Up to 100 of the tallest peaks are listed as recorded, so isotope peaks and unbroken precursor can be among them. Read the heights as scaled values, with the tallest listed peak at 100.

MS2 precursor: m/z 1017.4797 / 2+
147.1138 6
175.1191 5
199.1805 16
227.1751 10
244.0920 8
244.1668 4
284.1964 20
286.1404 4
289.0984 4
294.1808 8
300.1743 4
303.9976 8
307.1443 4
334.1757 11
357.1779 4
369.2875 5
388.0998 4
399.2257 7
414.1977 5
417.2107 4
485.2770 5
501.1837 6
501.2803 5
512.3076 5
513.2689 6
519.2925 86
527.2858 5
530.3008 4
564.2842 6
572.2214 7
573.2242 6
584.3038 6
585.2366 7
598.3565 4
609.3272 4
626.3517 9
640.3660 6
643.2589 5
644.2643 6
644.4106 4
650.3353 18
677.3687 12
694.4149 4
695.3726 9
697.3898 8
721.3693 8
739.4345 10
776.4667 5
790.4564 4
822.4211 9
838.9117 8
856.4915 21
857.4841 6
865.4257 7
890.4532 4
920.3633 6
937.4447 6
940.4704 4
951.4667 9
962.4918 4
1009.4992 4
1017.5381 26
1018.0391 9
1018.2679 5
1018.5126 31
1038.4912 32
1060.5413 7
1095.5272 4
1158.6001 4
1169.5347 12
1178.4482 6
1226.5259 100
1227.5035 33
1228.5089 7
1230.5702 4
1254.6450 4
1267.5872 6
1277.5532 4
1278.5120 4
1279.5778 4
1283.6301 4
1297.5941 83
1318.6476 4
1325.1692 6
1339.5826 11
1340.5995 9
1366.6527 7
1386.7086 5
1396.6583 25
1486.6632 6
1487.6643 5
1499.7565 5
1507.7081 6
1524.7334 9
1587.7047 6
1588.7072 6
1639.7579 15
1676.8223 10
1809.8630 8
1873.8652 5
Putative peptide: IGYLTFLPSDNDIYDC(+57.02)K
Confidence in the match: 0.90
Runners-up: none
Modified residues: carbamidomethylation on C16
Elemental formula: C92H136N20O30S
Theoretical neutral mass: 2032.9452 Da
Explained intensity: 19%
Bond coverage: 8 of 16
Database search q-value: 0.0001
Neutral mass: 2032.945 Da
Labelled peaks: 147.1138 (y1), 307.1443 (y2), 334.1757 (b3), 530.3008 (b5-18), 585.2366 (y4), 677.3687 (b6-18), 695.3726 (b6), 790.4564 (b7-18), 1226.5259 (y10), 1318.6476 (b12-18), 1339.5826 (y11), 1486.6632 (y12), 1487.6643 (y12 isotope), 1587.7047 (y13), 1588.7072 (y13 isotope)
Likely co-fragmented peptide: AC(+57.02)GAPNVVEDEIDQYLSR, 2+, precursor 1018.47. Ions: 175.1191 (y1), 289.0984 (b3), 1267.5872 (y10), 1366.6527 (y11), 1676.8223 (y14)

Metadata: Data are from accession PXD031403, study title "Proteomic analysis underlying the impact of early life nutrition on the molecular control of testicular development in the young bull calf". The sample is from Bos taurus. Conditions of this sample: material: testes parenchyma. Peptides were produced with trypsin as the protease. Instrument = Q Exactive; fragmentation = HCD.